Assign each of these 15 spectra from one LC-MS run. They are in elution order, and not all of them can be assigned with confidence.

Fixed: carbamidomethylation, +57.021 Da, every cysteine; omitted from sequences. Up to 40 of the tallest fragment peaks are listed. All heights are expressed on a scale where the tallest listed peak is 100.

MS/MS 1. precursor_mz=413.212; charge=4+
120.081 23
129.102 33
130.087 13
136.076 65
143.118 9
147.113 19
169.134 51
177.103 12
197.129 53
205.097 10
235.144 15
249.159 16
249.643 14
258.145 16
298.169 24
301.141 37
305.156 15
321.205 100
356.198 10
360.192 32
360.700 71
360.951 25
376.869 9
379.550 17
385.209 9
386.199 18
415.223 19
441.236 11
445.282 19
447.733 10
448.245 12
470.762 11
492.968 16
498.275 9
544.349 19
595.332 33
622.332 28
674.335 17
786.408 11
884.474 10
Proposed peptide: KVPYEGFAYPHVSR (prob. 60%)
Peak labels: 498.275 [y4+], 249.643 [y4++], 595.332 [y5+], 298.169 [y5++], 415.223 [y7++], 120.081 [imm. F], 136.076 [imm. Y]

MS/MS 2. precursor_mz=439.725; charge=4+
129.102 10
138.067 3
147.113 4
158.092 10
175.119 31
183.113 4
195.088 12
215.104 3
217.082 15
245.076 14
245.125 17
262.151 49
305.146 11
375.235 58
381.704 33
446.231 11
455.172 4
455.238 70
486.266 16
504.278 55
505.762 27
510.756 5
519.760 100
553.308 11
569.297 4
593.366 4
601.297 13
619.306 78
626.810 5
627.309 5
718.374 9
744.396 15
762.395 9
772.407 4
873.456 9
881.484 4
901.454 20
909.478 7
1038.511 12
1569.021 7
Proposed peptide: HGGRPIGSFEVDELSR (prob. 99%)
Peak labels: 175.119 [y1+], 262.151 [y2+], 375.235 [y3+], 504.278 [y4+], 619.306 [y5+], 718.374 [y6+], 195.088 [b2+], 762.395 [b8+], 381.704 [b8++], 909.478 [b9+], 455.238 [b9++], 1038.511 [b10+], 519.760 [b10++], 569.297 [b11++], 626.810 [b12++], 158.092 [y1-NH3+], 245.125 [y2-NH3+], 486.266 [y4-H2O+], 601.297 [y5-H2O+], 744.396 [b8-H2O+], 446.231 [b9-H2O++], 510.756 [b10-H2O++], 215.104 [int. VD], 217.082 [int. DE-CO], 245.076 [int. DE], 627.309 [b12++ M+1]

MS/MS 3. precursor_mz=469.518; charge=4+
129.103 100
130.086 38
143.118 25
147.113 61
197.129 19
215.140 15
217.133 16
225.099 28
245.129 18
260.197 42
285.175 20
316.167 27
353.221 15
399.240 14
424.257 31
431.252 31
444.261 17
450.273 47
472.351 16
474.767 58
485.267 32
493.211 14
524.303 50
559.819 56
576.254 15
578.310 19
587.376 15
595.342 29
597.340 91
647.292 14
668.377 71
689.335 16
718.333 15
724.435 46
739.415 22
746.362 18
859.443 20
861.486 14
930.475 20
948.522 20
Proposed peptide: ELKPFAAAVSHHDVLLK (prob. 99%)
Peak labels: 147.113 [y1+], 260.197 [y2+], 472.351 [y4+], 587.376 [y5+], 724.435 [y6+], 861.486 [y7+], 431.252 [y7++], 948.522 [y8+], 474.767 [y8++], 524.303 [y9++], 559.819 [y10++], 595.342 [y11++], 129.103 [y1-H2O+], 130.086 [y1-NH3+], 353.221 [b3-H2O+], 450.273 [b4-H2O+], 597.340 [b5-H2O+], 668.377 [b6-H2O+], 739.415 [b7-H2O+], 215.140 [a2+], 217.133 [int. PF-CO], 225.099 [int. SH], 245.129 [int. PF], 316.167 [int. PFA], 444.261 [int. KPFA]

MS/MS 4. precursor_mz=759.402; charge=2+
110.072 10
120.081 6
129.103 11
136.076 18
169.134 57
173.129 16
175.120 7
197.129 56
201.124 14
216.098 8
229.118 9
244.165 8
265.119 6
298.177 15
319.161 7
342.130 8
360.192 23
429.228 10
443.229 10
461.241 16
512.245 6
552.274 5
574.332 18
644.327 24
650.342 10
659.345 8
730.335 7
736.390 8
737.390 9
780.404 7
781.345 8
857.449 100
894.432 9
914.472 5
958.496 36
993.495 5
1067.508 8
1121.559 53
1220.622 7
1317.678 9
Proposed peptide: SLPVYTPADAAVASR (prob. 99%)
Peak labels: 175.120 [y1+], 574.332 [y6+], 857.449 [y9+], 429.228 [y9++], 958.496 [y10+], 1121.559 [y11+], 1220.622 [y12+], 1317.678 [y13+], 659.345 [y13++], 201.124 [b2+], 298.177 [b3+], 552.274 [y11-H2O++], 650.342 [y13-H2O++], 173.129 [a2+], 169.134 [int. PV-CO], 197.129 [int. PV], 265.119 [int. YT], 360.192 [int. PVY], 461.241 [int. PVYT], 136.076 [imm. Y]

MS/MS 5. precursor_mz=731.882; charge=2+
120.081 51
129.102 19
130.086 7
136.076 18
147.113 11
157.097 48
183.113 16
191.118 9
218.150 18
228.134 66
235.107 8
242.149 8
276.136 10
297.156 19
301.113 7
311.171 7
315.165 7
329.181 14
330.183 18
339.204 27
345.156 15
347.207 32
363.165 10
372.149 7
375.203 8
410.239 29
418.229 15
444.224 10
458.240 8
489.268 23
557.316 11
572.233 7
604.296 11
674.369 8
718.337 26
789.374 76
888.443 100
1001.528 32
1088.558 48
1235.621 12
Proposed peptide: VGAFSIVANDAAEAK (prob. 99%)
Peak labels: 147.113 [y1+], 218.150 [y2+], 418.229 [y4+], 489.268 [y5+], 604.296 [y6+], 718.337 [y7+], 789.374 [y8+], 888.443 [y9+], 1001.528 [y10+], 1088.558 [y11+], 1235.621 [y12+], 157.097 [b2+], 228.134 [b3+], 375.203 [b4+], 130.086 [y1-NH3+], 329.181 [y3-H2O+], 444.224 [b5-H2O+], 129.102 [a2+], 347.207 [a4+], 235.107 [int. FS], 276.136 [int. GAF], 301.113 [int. AND], 363.165 [int. GAFS], 372.149 [int. ANDA], 120.081 [imm. F]

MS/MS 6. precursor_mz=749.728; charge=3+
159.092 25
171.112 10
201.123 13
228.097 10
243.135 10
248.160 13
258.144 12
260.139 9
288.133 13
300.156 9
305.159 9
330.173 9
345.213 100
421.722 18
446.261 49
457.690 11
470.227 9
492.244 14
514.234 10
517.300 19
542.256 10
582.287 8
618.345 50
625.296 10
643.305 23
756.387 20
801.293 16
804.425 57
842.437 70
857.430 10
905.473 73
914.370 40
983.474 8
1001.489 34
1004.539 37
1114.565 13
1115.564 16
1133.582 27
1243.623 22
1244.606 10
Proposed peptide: SGKGPDTITSGLEVTWTATPTK (prob. 90%)
Peak labels: 248.160 [y2+], 345.213 [y3+], 446.261 [y4+], 517.300 [y5+], 618.345 [y6+], 804.425 [y7+], 905.473 [y8+], 1004.539 [y9+], 1133.582 [y10+], 542.256 [b6+], 643.305 [b7+], 756.387 [b8+], 857.430 [b9+], 1001.489 [b11+], 1114.565 [b12+], 1243.623 [b13+], 1115.564 [y10-H2O+], 625.296 [b7-H2O+], 983.474 [b11-H2O+], 492.244 [b11-H2O++], 171.112 [int. GL], 201.123 [int. VT], 243.135 [int. LE], 258.144 [int. SGL], 260.139 [int. TW-CO], 288.133 [int. TW], 300.156 [int. GLE], 159.092 [imm. W]

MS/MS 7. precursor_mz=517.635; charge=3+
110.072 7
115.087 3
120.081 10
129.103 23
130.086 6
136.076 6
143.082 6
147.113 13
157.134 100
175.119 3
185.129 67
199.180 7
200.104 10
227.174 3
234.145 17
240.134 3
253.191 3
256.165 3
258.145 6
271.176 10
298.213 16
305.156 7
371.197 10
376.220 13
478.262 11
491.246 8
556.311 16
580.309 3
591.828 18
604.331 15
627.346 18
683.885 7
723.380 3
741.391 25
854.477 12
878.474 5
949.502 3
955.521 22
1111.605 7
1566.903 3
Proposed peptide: ALLAAGVTLHLDAASK (prob. 99%)
Peak labels: 147.113 [y1+], 234.145 [y2+], 376.220 [y4+], 491.246 [y5+], 604.331 [y6+], 741.391 [y7+], 371.197 [y7++], 854.477 [y8+], 955.521 [y9+], 478.262 [y9++], 1111.605 [y11+], 556.311 [y11++], 591.828 [y12++], 627.346 [y13++], 683.885 [y14++], 185.129 [b2+], 298.213 [b3+], 129.103 [y1-H2O+], 130.086 [y1-NH3+], 723.380 [y7-H2O+], 157.134 [a2+], 115.087 [int. AA-CO], 143.082 [int. AA], 199.180 [int. LL-CO], 200.104 [int. AAG], 227.174 [int. LL], 240.134 [int. GVT-H2O], 256.165 [int. LAA], 258.145 [int. GVT], 110.072 [imm. H]

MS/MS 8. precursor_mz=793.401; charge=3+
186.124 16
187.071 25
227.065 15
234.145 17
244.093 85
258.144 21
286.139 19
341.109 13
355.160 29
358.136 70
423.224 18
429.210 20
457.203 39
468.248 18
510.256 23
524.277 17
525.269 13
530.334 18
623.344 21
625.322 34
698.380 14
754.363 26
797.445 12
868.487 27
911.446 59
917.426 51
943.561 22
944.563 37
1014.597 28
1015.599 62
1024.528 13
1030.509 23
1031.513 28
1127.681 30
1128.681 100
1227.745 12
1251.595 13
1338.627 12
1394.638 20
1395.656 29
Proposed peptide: DAVSIAPPTEASSQSNTVLFESK (prob. 90%)
Peak labels: 234.145 [y2+], 510.256 [y4+], 623.344 [y5+], 1024.528 [y9+], 911.446 [y17++], 187.071 [b2+], 286.139 [b3+], 355.160 [b4-H2O+], 468.248 [b5-H2O+], 258.144 [a3+]

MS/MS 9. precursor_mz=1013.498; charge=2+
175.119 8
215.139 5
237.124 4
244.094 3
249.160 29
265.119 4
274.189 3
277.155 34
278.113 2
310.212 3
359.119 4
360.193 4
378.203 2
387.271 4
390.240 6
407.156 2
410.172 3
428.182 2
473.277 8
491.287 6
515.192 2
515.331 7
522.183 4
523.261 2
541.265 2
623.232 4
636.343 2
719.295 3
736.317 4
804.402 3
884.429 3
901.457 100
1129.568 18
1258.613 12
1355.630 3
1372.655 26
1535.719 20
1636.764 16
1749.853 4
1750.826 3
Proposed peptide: YLLTYNEDIPCEQLVR (prob. 99%)
Peak labels: 175.119 [y1+], 274.189 [y2+], 387.271 [y3+], 515.331 [y4+], 804.402 [y6+], 901.457 [y7+], 1129.568 [y9+], 1258.613 [y10+], 1372.655 [y11+], 1535.719 [y12+], 1636.764 [y13+], 1749.853 [y14+], 277.155 [b2+], 390.240 [b3+], 491.287 [b4+], 884.429 [y7-NH3+], 1355.630 [y11-NH3+], 473.277 [b4-H2O+], 636.343 [b5-H2O+], 249.160 [a2+], 215.139 [int. LT], 237.124 [int. TY-CO], 244.094 [int. NE], 265.119 [int. TY], 278.113 [int. YN], 359.119 [int. NED], 360.193 [int. LTY-H2O], 378.203 [int. LTY], 407.156 [int. YNE], 515.192 [int. PCEQ], 522.183 [int. YNED]

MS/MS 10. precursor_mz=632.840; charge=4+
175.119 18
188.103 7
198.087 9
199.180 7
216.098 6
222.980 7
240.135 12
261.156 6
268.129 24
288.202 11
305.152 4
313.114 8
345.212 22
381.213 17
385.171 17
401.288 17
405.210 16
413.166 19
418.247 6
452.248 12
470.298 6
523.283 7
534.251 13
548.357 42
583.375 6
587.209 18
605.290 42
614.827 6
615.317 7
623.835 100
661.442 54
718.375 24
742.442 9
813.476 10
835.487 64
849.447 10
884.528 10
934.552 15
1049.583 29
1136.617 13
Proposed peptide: LDKLLSELEGKDINELIAEGSNK (prob. 90%)
Peak labels: 261.156 [y2+], 405.210 [y4+], 534.251 [y5+], 605.290 [y6+], 718.375 [y7+], 470.298 [b4+], 583.375 [b5+], 849.447 [b15++]

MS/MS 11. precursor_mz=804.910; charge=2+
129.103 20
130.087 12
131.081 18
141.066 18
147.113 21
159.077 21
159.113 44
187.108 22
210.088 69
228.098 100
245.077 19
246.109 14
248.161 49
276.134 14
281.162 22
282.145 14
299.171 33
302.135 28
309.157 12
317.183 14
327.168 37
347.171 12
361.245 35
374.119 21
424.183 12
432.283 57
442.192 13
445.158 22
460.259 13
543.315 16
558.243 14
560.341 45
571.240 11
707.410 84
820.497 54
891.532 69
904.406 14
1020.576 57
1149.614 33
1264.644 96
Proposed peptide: GTSVDEEALFQALTK (prob. 99%)
Peak labels: 147.113 [y1+], 248.161 [y2+], 361.245 [y3+], 432.283 [y4+], 560.341 [y5+], 707.410 [y6+], 820.497 [y7+], 891.532 [y8+], 1020.576 [y9+], 1149.614 [y10+], 1264.644 [y11+], 159.077 [b2+], 246.109 [b3+], 129.103 [y1-H2O+], 130.087 [y1-NH3+], 543.315 [y5-NH3+], 141.066 [b2-H2O+], 228.098 [b3-H2O+], 327.168 [b4-H2O+], 442.192 [b5-H2O+], 571.240 [b6-H2O+], 131.081 [a2+], 159.113 [int. SV-CO], 187.108 [int. SV], 245.077 [int. DE], 276.134 [int. FQ], 302.135 [int. SVD], 347.171 [int. FQA], 374.119 [int. DEE], 445.158 [int. DEEA], 460.259 [int. ALFQ]

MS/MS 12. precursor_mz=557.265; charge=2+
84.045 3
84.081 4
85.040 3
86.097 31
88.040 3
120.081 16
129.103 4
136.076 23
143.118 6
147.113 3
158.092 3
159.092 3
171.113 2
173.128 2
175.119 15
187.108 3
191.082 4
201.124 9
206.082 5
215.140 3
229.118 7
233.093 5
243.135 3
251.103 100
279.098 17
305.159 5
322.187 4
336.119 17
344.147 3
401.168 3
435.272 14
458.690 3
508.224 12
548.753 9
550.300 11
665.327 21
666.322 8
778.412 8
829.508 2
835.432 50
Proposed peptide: DYGLDDIFR (prob. 99%)
Peak labels: 175.119 [y1+], 322.187 [y2+], 435.272 [y3+], 550.300 [y4+], 665.327 [y5+], 778.412 [y6+], 835.432 [y7+], 279.098 [b2+], 336.119 [b3+], 158.092 [y1-NH3+], 305.159 [y2-NH3+], 88.040 [a1+], 251.103 [a2+], 548.753 [precursor-NH3++], 143.118 [int. GL-CO], 171.113 [int. GL], 201.124 [int. LD-CO], 229.118 [int. LD], 344.147 [int. LDD], 401.168 [int. GLDD], 86.097 [imm. L/I], 120.081 [imm. F], 136.076 [imm. Y]

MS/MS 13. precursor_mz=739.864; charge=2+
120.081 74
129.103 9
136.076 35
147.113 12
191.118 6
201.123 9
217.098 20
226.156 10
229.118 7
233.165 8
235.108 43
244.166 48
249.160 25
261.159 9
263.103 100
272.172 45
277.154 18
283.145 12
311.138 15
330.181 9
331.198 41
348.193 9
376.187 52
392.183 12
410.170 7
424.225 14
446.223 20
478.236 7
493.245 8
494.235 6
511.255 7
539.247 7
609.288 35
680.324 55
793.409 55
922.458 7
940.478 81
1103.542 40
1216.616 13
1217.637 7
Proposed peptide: FDLYFLAYDSPK (prob. 99%)
Peak labels: 147.113 [y1+], 244.166 [y2+], 331.198 [y3+], 446.223 [y4+], 609.288 [y5+], 680.324 [y6+], 793.409 [y7+], 940.478 [y8+], 1103.542 [y9+], 1216.616 [y10+], 263.103 [b2+], 376.187 [b3+], 539.247 [b4+], 129.103 [y1-H2O+], 226.156 [y2-H2O+], 235.108 [a2+], 348.193 [a3+], 511.255 [a4+], 201.123 [int. DL-CO], 229.118 [int. DL], 233.165 [int. FL-CO], 249.160 [int. LY-CO], 261.159 [int. FL], 277.154 [int. LY], 283.145 [int. YF-CO], 311.138 [int. YF], 392.183 [int. DLY], 424.225 [int. LYF], 120.081 [imm. F], 136.076 [imm. Y]

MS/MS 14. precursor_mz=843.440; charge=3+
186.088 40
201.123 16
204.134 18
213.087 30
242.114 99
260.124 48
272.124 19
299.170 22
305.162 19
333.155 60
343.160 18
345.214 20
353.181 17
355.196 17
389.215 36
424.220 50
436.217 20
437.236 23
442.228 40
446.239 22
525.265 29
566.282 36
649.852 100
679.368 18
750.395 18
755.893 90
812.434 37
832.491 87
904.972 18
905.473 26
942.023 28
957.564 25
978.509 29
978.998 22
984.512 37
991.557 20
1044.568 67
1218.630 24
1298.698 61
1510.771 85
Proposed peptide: STTASLPPLEELASSPDPAAGLYIK (prob. 60%)
Peak labels: 832.491 [y8+], 1044.568 [y10+], 1218.630 [y12+], 984.512 [y19++], 272.124 [b3-H2O+], 343.160 [b4-H2O+]

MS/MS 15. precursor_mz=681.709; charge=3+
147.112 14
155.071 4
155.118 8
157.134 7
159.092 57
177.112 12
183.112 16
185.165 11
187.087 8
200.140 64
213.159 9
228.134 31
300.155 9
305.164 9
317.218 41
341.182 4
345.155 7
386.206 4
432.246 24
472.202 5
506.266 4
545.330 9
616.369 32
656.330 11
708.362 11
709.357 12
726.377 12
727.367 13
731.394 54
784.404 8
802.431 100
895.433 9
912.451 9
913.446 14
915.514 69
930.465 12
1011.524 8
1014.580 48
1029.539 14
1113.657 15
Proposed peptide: NLGTSISAWVVLADALDGIK (prob. 99%)
Peak labels: 147.112 [y1+], 317.218 [y3+], 432.246 [y4+], 545.330 [y5+], 616.369 [y6+], 731.394 [y7+], 802.431 [y8+], 915.514 [y9+], 1014.580 [y10+], 1113.657 [y11+], 228.134 [b2+], 386.206 [b4+], 930.465 [b9+], 1029.539 [b10+], 656.330 [b7-NH3+], 726.377 [b8-H2O+], 727.367 [b8-NH3+], 912.451 [b9-H2O+], 913.446 [b9-NH3+], 1011.524 [b10-H2O+], 200.140 [a2+], 185.165 [int. VL-CO], 213.159 [int. VL], 300.155 [int. LAD], 345.155 [int. SAW], 159.092 [imm. W]

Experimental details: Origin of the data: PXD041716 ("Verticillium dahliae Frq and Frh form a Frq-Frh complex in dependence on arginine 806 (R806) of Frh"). The origin of the sample is Verticillium dahliae JR2. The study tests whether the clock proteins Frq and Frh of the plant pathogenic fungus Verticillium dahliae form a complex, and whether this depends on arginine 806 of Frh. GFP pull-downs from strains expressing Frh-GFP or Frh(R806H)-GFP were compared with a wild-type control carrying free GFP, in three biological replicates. The sample: strain: JR2; material: mycelium; medium: simulated xylem medium (liquid); time: 2 days. Digestion was done with trypsin. The fragmentation method was HCD, and the measurements were made on Q Exactive HF.